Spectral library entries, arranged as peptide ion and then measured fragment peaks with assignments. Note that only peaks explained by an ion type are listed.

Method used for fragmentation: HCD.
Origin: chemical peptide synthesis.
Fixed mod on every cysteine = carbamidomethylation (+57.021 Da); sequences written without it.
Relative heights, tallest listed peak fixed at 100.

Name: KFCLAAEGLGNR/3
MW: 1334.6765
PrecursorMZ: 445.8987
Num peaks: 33
120.081 29 imm F
143.118 20 int. GL-CO
158.092 9 y1-NH3
171.113 7 int. GL
173.092 6 int. AE-CO
175.119 26 y1
185.128 5 int. LA
201.086 8 int. AE
246.127 9 int. CL-CO
272.135 8 y2-NH3
274.122 12 int. CL
276.171 4 b2
289.161 6 y2
308.106 9 int. FC
329.156 15 y3-NH3
345.157 20 int. CLA
346.183 100 y3
416.192 6 int. CLAA
421.189 8 int. FCL
436.200 22 b3
459.267 20 y4
492.227 4 int. FCLA
499.261 8 y5-NH3
516.288 88 y5
521.291 9 a4
549.285 21 b4
592.329 9 a5
620.321 19 b5
627.320 17 y6-H2O
645.331 22 y6
663.365 6 a6
691.360 13 b6
716.368 12 y7
Probability: 99%

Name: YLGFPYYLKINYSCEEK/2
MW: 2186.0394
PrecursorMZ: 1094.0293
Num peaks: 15
249.158 33 a2
276.154 35 y2
277.153 52 b2
334.175 85 b3
405.195 23 y3
453.250 83 a4
481.241 26 b4
537.268 24 int. PYYL
652.256 35 y5
929.361 48 y7
956.447 74 b15 2+
956.956 100 b15 2+ 13C
1042.442 33 y8
1170.543 34 y9
1706.790 37 y13
Probability: 99%

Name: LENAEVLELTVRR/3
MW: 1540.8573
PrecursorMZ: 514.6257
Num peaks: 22
158.092 3 y1-NH3
173.128 5 int. TV-CO
175.119 14 y1
186.088 5 int. NA
201.123 5 int. TV
215.139 32 a2
243.133 18 b2
315.129 5 int. ENA
357.177 3 b3
443.777 6 y7 2+
493.313 16 y8 2+
557.832 16 y9 2+
593.349 23 y10 2+
627.399 3 y5-NH3
641.360 3 y11-H2O 2+
641.859 14 y11-NH3 2+
650.372 100 y11 2+
705.890 11 y12-H2O 2+
706.385 17 y12-NH3 2+
714.893 42 y12 2+
756.436 3 y6-NH3
869.521 4 y7-NH3
Probability: 99%